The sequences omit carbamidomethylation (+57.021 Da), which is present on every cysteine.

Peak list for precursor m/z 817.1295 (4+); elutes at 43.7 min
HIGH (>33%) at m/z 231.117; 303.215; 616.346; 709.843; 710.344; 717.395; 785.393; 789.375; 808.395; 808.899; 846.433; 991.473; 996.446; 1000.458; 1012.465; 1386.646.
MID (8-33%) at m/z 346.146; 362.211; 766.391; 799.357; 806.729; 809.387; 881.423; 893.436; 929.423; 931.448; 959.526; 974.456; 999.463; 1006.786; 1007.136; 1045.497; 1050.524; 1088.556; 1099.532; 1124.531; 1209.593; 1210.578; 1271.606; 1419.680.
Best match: MVDENCVGFDHTVKPVSDM(ox)ELETPTDKR
Probability correct: 90%
Mods: oxidation on M19 | Error: +4.6 ppm | Intensity explained: 46% | Backbone bonds with an ion: 10 of 27 | Organism: Homo sapiens | Residues the ladder does not order: E4-V7, G8-M19, P24-D26, K27-R28
Explained peaks: b2 231.117; y2 303.215; b3 346.146; y5 616.346; y6 717.395; y21+++ 806.729; y14-H2O++ 808.395; y14-H2O++ isotope 808.899; y7 846.433; y8 959.526; y26+++ 1012.465; y27+++ 1045.497; y9 1088.556; y21++ 1209.593

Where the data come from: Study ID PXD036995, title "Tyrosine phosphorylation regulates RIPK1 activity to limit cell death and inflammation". The origin of the sample is Homo sapiens. Protease used: trypsin. Fragmentation by HCD; spectra measured on Orbitrap Fusion.